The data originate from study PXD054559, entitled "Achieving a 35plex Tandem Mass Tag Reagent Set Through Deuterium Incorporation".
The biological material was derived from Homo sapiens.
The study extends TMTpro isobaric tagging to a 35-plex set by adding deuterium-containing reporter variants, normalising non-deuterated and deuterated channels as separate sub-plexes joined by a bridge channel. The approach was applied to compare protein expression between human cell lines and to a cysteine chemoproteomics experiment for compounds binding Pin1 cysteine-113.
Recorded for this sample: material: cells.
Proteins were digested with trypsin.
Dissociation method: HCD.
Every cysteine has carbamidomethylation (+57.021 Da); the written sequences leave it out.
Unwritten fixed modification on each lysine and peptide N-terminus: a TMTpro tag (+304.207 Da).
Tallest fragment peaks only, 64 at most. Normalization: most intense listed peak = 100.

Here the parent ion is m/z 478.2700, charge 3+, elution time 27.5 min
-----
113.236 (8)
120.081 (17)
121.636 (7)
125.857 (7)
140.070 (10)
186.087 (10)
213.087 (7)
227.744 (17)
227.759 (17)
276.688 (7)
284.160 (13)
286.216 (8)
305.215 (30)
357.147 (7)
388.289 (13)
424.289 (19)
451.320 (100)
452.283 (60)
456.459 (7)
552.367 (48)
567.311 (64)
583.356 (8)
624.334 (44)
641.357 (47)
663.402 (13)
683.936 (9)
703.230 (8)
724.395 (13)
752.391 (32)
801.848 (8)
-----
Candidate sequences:
* FDGQETK [high]
Chemical formula: C51[13C]14H103N11[15N]4O20
Calculated monoisotopic mass: 1431.7855 Da
Precursor error: +1.9 ppm
Matched intensity: 69%
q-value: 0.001
Species: Homo sapiens
Explained peaks:
-----
113.236 (8) "unassigned"
120.081 (17) "Imm-F"
121.636 (7) "unassigned"
125.857 (7) "unassigned"
140.070 (10) "unassigned"
186.087 (10) "int GQ"
213.087 (7) "unassigned"
227.744 (17) "unassigned"
227.759 (17) "unassigned"
276.688 (7) "y2++"
284.160 (13) "unassigned"
286.216 (8) "unassigned"
305.215 (30) "whole tag"
357.147 (7) "unassigned"
388.289 (13) "unassigned"
424.289 (19) "a1+"
451.320 (100) "y1+"
452.283 (60) "b1+"
456.459 (7) "unassigned"
552.367 (48) "y2+"
567.311 (64) "b2+"
583.356 (8) "unassigned"
624.334 (44) "b3+"
641.357 (47) "unassigned"
663.402 (13) "y3-H2O+"
683.936 (9) "unassigned"
703.230 (8) "unassigned"
724.395 (13) "a4+"
752.391 (32) "b4+"
801.848 (8) "unassigned"
-----